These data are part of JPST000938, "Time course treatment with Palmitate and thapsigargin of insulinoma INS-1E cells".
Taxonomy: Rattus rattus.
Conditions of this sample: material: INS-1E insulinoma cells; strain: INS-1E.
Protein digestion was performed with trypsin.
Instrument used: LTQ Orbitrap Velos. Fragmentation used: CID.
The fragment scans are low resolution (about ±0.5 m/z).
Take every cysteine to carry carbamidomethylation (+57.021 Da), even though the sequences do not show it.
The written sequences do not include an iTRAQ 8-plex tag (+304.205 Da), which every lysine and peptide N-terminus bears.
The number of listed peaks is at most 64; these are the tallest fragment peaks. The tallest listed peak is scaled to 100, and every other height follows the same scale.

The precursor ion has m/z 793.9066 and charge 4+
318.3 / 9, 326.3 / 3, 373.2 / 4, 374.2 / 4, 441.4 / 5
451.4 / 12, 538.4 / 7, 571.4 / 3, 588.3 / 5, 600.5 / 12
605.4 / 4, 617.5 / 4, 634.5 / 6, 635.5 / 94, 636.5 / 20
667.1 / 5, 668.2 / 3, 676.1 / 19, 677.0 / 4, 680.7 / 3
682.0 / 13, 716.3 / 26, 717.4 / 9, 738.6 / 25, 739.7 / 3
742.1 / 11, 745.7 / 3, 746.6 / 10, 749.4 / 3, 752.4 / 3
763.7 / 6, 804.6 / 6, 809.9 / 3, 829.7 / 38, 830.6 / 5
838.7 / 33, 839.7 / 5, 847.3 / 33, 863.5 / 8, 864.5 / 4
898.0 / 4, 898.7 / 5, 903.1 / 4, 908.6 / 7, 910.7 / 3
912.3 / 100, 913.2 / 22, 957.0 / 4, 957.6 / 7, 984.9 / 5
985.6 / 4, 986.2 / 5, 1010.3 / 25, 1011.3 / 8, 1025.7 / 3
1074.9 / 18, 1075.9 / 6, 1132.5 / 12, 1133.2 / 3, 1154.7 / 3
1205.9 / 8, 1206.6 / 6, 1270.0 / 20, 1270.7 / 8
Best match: HREDIEDYISLFPVEDM(+15.99)QPSK 99%
Mods: oxidation on M17; Formula: C126[13C]14H218N34[15N]2O45S; Error: -1.1 ppm; Explained intensity: 63%; Bond coverage: 11 of 20; Source protein: Mediator of RNA polymerase II transcription subunit 24 (Med24, Q4V8B3); Order taken from the database: H1-D7, S10-L11, P13-V14, M17-Q18
Identified fragments:
* 318.3 = y_3++
* 451.4 = y_1
* 538.4 = y_2
* 600.5 = b_7++
* 617.5 = y_3-H2O
* 635.5 = y_3
* 636.5 = y_3 isotope
* 676.1 = y_9++
* 682.0 = b_8++
* 738.6 = b_9++
* 746.6 = y_4-NH3
* 829.7 = b_11-H2O++
* 838.7 = b_11++
* 912.3 = b_12++
* 1010.3 = b_14++
* 1025.7 = y_6
* 1074.9 = b_15++
* 1132.5 = b_16++
* 1154.7 = y_7
* 1270.0 = b_18++